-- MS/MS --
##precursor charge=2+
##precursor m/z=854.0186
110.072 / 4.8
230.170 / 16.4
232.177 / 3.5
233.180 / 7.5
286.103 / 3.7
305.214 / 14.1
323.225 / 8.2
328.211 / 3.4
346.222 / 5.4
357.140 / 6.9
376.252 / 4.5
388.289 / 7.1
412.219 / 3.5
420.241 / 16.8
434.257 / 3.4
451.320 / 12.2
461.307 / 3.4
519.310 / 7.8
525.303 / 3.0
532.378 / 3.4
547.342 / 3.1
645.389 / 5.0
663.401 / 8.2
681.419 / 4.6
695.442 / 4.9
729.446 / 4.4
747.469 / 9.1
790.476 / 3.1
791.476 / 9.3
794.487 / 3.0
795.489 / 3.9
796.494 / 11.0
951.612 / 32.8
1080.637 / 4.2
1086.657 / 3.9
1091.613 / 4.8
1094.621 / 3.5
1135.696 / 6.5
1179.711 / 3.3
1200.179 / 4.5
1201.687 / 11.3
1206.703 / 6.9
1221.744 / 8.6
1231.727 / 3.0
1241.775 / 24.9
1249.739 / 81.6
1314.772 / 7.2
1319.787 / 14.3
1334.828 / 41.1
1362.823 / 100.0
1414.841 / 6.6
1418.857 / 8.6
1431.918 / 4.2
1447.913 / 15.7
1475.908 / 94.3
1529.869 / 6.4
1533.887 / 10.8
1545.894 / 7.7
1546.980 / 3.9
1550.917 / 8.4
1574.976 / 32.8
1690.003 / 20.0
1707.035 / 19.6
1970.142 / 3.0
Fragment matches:
420.24 → b1
519.31 → b2
951.61 → b3
1135.70 → b5
1249.74 → b6
1362.82 → b7
1475.91 → b8
1574.98 → b9
1231.73 → b6-H2O
729.45 → b8-H2O++
1221.74 → a6
1334.83 → a7
1447.91 → a8
1546.98 → a9
1707.04 → p
412.22 → internal PSNI
525.30 → internal PSNIL
532.38 → internal VK(tmtpro)
305.21 → intact tag
Possible identities: {"(tmtpro)-DVK(tmtpro)PSNILVN": "high"}
Calculated mass: 1706.0224 Da
Precursor error: +0.2 ppm
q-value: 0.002
Precursor neutral mass: 1706.023 Da
Termini: one end was not made by the enzyme

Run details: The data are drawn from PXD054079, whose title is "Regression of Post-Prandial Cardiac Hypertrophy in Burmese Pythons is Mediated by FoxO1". Organism(s): Python bivittatus. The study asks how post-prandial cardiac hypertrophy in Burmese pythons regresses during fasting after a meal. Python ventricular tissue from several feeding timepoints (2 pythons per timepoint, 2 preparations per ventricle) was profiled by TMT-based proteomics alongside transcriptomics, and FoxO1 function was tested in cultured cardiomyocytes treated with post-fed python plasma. Enzyme: trypsin. These spectra were measured on Q Exactive HF-X. These are deconvoluted peaks, so an ion of higher charge, the precursor included, can appear at its 1+ m/z.